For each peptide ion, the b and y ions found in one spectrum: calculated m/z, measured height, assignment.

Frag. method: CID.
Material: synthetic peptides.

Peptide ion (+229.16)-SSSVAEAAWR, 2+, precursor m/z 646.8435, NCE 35
317.202   90 "b1" / 361.198   40 "y2" / 404.234   60 "b2" / 432.235   50 "y3" / 491.266   140 "b3"
503.272   850 "y4" / 590.335   350 "b4" / 632.315   360 "y5" / 661.372   250 "b5" / 703.352   260 "y6"
790.414   1000 "b6" / 802.421   90 "y7" / 861.452   360 "b7" / 889.453   120 "y8" / 932.489   710 "b8"
976.485   200 "y9" / 1118.568   290 "b9"

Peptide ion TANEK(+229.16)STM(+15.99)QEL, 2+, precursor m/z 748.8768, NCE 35
389.203   60 "y3" / 416.178   20 "b4" / 536.238   110 "y4" / 554.779   30 "b8++" / 605.813   30 "y8++"
618.808   180 "b9++" / 637.286   60 "y5" / 662.834   280 "y9++" / 683.330   1000 "b10++" / 698.353   40 "y10++"
724.318   170 "y6" / 773.435   350 "b5" / 860.468   100 "b6" / 961.515   200 "b7" / 1081.576   80 "y7"
1108.551   250 "b8" / 1210.619   20 "y8" / 1236.609   30 "b9"

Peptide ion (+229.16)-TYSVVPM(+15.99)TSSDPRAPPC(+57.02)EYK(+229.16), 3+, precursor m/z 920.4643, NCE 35
376.276   10 "y1" / 539.339   10 "y2" / 673.858   1000 "y9++" / 680.382   20 "b4" / 779.450   70 "b5"
1022.518   20 "y6" / 1023.538   10 "b7" / 1093.555   10 "y7" / 1192.559   10 "b19++" / 1346.709   10 "y9"
1413.677   120 "b11"

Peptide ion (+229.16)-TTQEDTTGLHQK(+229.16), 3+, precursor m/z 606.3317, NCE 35
321.200   550 "y3++" / 331.218   60 "b1" / 376.276   560 "y1" / 377.742   60 "y4++" / 406.253   140 "y5++"
432.266   50 "b2" / 456.777   80 "y6++" / 504.334   1000 "y2" / 507.301   810 "y7++" / 560.324   130 "b3"
564.814   130 "y8++" / 629.335   20 "y9++" / 641.393   630 "y3" / 657.330   450 "b10++" / 689.367   170 "b4"
693.365   60 "y10++" / 721.360   400 "b11++" / 743.889   100 "y11++" / 754.477   60 "y4" / 804.394   640 "b5"
811.499   110 "y5" / 905.441   90 "b6" / 912.546   30 "y6" / 1006.489   90 "b7" / 1013.594   20 "y7"
1063.510   300 "b8" / 1176.595   370 "b9"

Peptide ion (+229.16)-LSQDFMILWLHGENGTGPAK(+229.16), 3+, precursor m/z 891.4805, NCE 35
301.197   20 "y4++" / 343.254   80 "b1" / 376.276   300 "y1" / 430.286   20 "b2" / 437.253   20 "y7++"
447.313   50 "y2" / 530.285   30 "y9++" / 544.366   270 "y3" / 558.345   50 "b3" / 598.815   580 "y10++"
601.387   460 "y4" / 655.357   170 "y11++" / 673.372   390 "b4" / 702.435   160 "y5" / 748.396   220 "y12++"
759.456   410 "y6" / 804.938   230 "y13++" / 807.439   450 "b11++" / 820.440   220 "b5" / 835.950   260 "b12++"
861.480   230 "y14++" / 873.499   730 "y7" / 900.471   90 "b13++" / 927.001   50 "y15++" / 951.481   440 "b6"
957.493   320 "b14++" / 986.003   180 "b15++" / 1000.535   200 "y16++" / 1002.542   230 "y8" / 1036.527   210 "b16++"
1058.048   70 "y17++" / 1059.563   1000 "y9" / 1064.565   550 "b7" / 1113.564   20 "b18++" / 1122.078   20 "y18++"
1149.083   90 "b19++" / 1165.594   160 "y19++" / 1177.649   730 "b8" / 1196.622   430 "y10" / 1309.706   130 "y11"
1363.728   200 "b9" / 1476.812   360 "b10" / 1495.786   40 "y12" / 1608.870   30 "y13" / 1613.871   30 "b11"

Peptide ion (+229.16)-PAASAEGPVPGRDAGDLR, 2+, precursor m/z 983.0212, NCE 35
288.203   200 "y2" / 398.260   20 "b2" / 469.297   40 "b3" / 531.289   200 "y5" / 556.329   30 "b4"
576.810   10 "y11++" / 605.320   10 "y12++" / 627.366   40 "b5" / 646.315   40 "y6" / 660.367   20 "b12++"
669.842   20 "y13++" / 717.881   20 "b13++" / 748.876   30 "y15++" / 753.399   20 "b14++" / 756.409   290 "b6"
781.910   20 "b15++" / 802.417   10 "y7" / 813.430   40 "b7" / 839.423   100 "b16++" / 895.965   100 "b17++"
910.483   60 "b8" / 956.491   100 "y9" / 1009.552   70 "b9" / 1152.612   10 "y11" / 1209.633   200 "y12"
1319.727   40 "b12" / 1338.676   20 "y13" / 1409.713   10 "y14" / 1434.754   420 "b13" / 1505.791   10 "b14"
1677.839   1000 "b16" / 1790.923   50 "b17"

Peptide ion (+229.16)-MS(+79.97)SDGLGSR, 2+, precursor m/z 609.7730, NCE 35
175.119   10 "y1" / 262.151   10 "y2" / 302.656   20 "y6++" / 319.172   50 "y3" / 361.211   70 "b1"
429.671   20 "y8++" / 432.257   30 "y4" / 489.278   1000 "y5" / 528.209   80 "b2" / 615.241   20 "b3"
691.337   380 "y7" / 730.268   470 "b4" / 787.289   20 "b5" / 858.335   20 "y8" / 900.374   70 "b6"
957.395   20 "b7" / 1044.427   10 "b8"

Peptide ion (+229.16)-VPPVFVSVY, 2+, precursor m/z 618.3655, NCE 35
769.481   1000 "b5" / 868.549   1000 "b6" / 955.581   500 "b7"